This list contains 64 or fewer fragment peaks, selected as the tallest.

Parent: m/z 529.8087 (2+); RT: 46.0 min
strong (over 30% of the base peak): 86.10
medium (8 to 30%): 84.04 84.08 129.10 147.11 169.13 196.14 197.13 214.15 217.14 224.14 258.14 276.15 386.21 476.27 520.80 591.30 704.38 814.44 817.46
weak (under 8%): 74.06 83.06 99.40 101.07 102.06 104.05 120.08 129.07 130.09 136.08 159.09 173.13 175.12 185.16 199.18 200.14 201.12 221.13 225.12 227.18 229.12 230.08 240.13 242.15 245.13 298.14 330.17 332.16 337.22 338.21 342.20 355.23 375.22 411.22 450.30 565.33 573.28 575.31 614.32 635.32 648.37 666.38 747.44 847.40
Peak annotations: 147.11 y_1; 276.15 y_2; 375.22 y_3; 476.27 y_4; 591.30 y_5; 704.38 y_6; 817.46 y_7; 242.15 b_2; 355.23 b_3; 129.10 y_1-H2O; 130.09 y_1-NH3; 258.14 y_2-H2O; 573.28 y_5-H2O; 224.14 b_2-H2O; 225.12 b_2-NH3; 337.22 b_3-H2O; 338.21 b_3-NH3; 450.30 b_4-H2O; 565.33 b_5-H2O; 666.38 b_6-H2O; 101.07 a_1; 214.15 a_2; 520.80 prec-H2O++; 173.13 internal-TV-CO; 199.18 internal-LL-CO; 201.12 internal-TV; 227.18 internal-LL; 229.12 internal-LD; 330.17 internal-LDT; 342.20 internal-LLD; 74.06 imm(T); 84.04 imm(E-H2O); 84.08 imm(K-NH3); 86.10 imm(L/I); 102.06 imm(E)
Likeliest peptide: QLLLDTVEK
Estimated confidence: confident, 99%
PTMs: none
Theoretical neutral mass: 1057.6019 Da
Mass error: +0.9 ppm
Share of listed intensity explained: 69%
Bonds covered: 7 of 8
Stretches of unproven order: Q1-L2

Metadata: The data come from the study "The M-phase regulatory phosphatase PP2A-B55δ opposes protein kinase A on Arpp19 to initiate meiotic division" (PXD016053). Species of origin: Xenopus laevis. enzyme=trypsin. Source instrument: Q Exactive Plus.